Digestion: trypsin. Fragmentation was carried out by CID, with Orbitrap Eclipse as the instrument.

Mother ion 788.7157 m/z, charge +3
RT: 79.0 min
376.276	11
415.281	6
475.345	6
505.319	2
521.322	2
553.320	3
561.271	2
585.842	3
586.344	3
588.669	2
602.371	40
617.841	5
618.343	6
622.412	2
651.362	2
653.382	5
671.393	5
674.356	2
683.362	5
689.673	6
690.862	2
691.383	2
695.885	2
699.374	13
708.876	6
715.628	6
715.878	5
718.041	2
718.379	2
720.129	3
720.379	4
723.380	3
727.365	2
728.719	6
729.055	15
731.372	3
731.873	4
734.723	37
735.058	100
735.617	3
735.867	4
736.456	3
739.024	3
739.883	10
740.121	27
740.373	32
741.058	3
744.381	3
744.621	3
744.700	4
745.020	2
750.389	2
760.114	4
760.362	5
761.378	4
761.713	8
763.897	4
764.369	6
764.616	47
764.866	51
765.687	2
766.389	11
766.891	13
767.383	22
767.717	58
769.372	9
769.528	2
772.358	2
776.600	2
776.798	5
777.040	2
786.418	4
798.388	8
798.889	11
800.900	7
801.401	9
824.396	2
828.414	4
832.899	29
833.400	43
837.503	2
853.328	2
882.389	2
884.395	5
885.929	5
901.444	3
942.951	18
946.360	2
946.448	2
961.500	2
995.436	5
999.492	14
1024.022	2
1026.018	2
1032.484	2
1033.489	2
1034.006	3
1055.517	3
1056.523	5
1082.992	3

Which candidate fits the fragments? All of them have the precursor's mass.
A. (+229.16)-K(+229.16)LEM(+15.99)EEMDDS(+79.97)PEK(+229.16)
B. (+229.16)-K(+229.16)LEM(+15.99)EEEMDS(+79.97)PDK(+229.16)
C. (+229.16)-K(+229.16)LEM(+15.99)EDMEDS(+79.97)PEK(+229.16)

(+229.16)-K(+229.16)LEM(+15.99)EEMDDS(+79.97)PEK(+229.16) (A). Number of matched b and y ions: 10 for A, 4 for B and 8 for C.

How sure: confident
Fragment annotation:
y1: 376.276
b3 2+: 415.281
y2: 505.319
b5 2+: 553.320
y3: 602.371
b6 2+: 617.841
b6 2+ isotope: 618.343
y4-H3PO4: 671.393
b7-H2O 2+: 674.356
b7 2+: 683.362
b8-H2O 2+: 731.873
parent-CH4SO 3+: 767.383
parent-CH4SO 3+ isotope: 767.717
y4: 769.372
y5-H3PO4: 786.418
b9 2+: 798.388
b9 2+ isotope: 798.889
b10-H3PO4 2+: 832.899
b10-H3PO4 2+ isotope: 833.400
y5: 884.395
y6-H3PO4: 901.444
y7-H3PO4: 1032.484